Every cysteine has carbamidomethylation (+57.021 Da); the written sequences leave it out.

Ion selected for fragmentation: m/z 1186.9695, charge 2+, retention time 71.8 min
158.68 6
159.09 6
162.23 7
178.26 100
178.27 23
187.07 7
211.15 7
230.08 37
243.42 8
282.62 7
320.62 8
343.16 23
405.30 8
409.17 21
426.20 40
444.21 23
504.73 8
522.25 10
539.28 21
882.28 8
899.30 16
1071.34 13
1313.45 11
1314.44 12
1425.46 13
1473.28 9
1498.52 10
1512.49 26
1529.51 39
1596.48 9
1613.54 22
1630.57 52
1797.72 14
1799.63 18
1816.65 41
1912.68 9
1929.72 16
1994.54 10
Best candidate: DNLTLWTSENQGDEGDAGEGEN and a sodium ion in place of a proton (+21.982 Da), position not fixed by the fragments (40%)
Precursor neutral mass: 2371.924 Da
Annotated peaks: 159.09 [Imm-W] | 187.07 [int. DA] | 230.08 [b2] | 343.16 [b3] | 426.20 [b4-H2O] | 444.21 [b4] | 539.28 [b5-H2O] | 899.30 [y9] | 1071.34 [y11] | 1313.45 [y13] | 1314.44 [y13 iso1] | 1425.46 [y14-NH3] | 1512.49 [y15-NH3] | 1529.51 [y15] | 1613.54 [y16-NH3] | 1630.57 [y16] | 1797.72 [b16] | 1799.63 [y17-NH3] | 1816.65 [y17] | 1929.72 [y18]

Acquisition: Cleaved with trypsin. Precursors were fragmented using HCD; instrument: Orbitrap Fusion Lumos.